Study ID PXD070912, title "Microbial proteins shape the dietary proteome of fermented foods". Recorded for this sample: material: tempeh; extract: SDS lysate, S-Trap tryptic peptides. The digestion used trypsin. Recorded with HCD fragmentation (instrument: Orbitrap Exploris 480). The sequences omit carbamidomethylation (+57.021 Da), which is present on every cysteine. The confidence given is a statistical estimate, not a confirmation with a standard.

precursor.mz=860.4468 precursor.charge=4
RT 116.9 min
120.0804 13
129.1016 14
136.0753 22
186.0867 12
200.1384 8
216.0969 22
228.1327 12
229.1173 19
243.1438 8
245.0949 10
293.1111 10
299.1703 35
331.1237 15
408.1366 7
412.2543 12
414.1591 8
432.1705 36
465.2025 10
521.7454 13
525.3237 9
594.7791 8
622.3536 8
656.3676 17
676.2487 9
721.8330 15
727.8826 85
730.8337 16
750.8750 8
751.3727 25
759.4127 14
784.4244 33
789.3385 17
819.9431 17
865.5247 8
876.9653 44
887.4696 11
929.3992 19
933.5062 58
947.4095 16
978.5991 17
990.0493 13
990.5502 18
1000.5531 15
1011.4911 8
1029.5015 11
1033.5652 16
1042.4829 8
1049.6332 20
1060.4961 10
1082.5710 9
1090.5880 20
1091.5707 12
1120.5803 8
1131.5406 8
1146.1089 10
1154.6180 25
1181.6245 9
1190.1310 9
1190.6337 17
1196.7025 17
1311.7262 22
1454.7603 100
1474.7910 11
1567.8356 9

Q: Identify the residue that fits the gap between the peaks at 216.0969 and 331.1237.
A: Spacing 115.0268 -> aspartate (D), residue mass 115.0269.

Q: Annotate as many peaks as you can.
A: 1454.7603 = y12 | 727.8826 = y12²⁺ | 933.5062 = y16²⁺ | 876.9653 = y15²⁺ | 432.1705 = b4 | 299.1703 = int. LNA | 784.4244 = y13²⁺ | 1154.6180 = y21²⁺ | 216.0969 = b2 | 1090.5880 = y19²⁺ | 929.3992 = b9-H2O | 229.1173 = int. EV | 990.5502 = y17²⁺ M+1 | 819.9431 = y14²⁺ | 789.3385 = b7 | 1190.6337 = y22²⁺ M+1 | 1033.5652 = y18²⁺ | 947.4095 = b9 | 331.1237 = b3 | 1000.5531 = y8 | 759.4127 = y6 | 129.1016 = y1-H2O | 990.0493 = y17²⁺ | 120.0804 = imm F | 412.2543 = int. LLNA | 186.0867 = int. AN | 228.1327 = int. LN | 887.4696 = y7 | 1146.1089 = y21-NH3²⁺ | 1060.4961 = b10 | 245.0949 = int. PM[+15.9949] | 1190.1310 = y22²⁺ | 1567.8356 = y13 | 1181.6245 = y22-NH3²⁺ | 414.1591 = b4-H2O | 1042.4829 = b10-H2O | 622.3536 = y5 | 1131.5406 = b11 | 200.1384 = int. LN-CO

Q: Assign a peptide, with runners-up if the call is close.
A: TNDTPM[+15.9949]IGTLAGANSLLNALPEEVIQHTFNLK
Est. probability: 99%

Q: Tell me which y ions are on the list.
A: y5, y6, y7, y8, y12, y13, y14, y15, y16, y17, y18, y19, y21 and y22.

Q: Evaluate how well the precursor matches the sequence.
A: The error is +2.3 ppm, given a calculated m/z of 860.4448.

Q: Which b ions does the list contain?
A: b2, b3, b4, b7, b9, b10 and b11.

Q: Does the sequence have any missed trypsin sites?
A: The peptide contains none.